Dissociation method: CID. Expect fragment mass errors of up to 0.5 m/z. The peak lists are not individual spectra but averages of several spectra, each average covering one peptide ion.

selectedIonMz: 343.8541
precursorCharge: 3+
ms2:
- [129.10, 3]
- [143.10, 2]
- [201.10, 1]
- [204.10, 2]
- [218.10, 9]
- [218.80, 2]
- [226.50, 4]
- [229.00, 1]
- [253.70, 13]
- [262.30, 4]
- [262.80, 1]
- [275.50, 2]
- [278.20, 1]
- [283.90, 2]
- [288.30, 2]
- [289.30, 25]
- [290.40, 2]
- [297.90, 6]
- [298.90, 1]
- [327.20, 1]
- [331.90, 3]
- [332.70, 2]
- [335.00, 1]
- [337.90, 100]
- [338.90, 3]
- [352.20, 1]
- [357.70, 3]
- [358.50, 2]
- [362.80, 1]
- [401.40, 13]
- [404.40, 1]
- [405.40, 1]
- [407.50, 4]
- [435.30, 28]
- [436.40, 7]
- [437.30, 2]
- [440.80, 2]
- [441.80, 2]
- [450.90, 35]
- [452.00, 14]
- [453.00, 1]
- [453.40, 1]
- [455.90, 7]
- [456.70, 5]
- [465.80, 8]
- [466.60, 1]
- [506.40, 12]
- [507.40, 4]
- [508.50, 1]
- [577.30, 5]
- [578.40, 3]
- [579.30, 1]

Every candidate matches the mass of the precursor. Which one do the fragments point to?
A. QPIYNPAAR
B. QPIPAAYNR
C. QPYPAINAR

Answer: B, QPIPAAYNR.

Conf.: 95%
Interpreted peaks: y4^2+ at 262.30, y2 at 289.30, y5^2+ at 297.90, precursor-18^3+ at 337.90, y3-17 at 435.30, y8^2+ at 450.90, y4-17 at 506.40